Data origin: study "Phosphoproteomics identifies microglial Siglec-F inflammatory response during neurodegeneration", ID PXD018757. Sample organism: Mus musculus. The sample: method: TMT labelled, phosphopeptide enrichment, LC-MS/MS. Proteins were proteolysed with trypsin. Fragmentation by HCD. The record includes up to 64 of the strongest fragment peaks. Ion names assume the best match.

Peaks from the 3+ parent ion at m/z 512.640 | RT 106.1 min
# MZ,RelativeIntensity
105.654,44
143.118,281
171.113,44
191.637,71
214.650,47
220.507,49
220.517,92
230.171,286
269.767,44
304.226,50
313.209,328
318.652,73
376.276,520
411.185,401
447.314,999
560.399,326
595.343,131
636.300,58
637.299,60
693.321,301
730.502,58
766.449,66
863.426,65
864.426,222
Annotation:
m/z 376.28: y1 +K(tmt)
m/z 447.31: y2 +A
m/z 560.40: y3 +L
m/z 730.50: y5 +GL
m/z 411.19: b1 +(tmt)-T(ph)
m/z 636.30: b3 +PQ
m/z 693.32: b4 +G
m/z 863.43: b6 +IG
m/z 595.34: b4-H3PO4
m/z 143.12: internal GI-CO
m/z 171.11: internal GI
m/z 230.17: tag ion
Call: (tmt)-T(ph)PQGIGLLAK(tmt), 99%
Molecular formula: C61[13C]8H121N14[15N]2O20P
Monoisotopic mass: 1534.8890 Da
Share of listed intensity explained: 75%
Cleavages seen: 8 of 9
From protein: Potassium voltage-gated channel subfamily KQT member 3 (Kcnq3, Q8K3F6)
Residues: 82-91
Taxon: Mus musculus
Observed mass: 1534.898 Da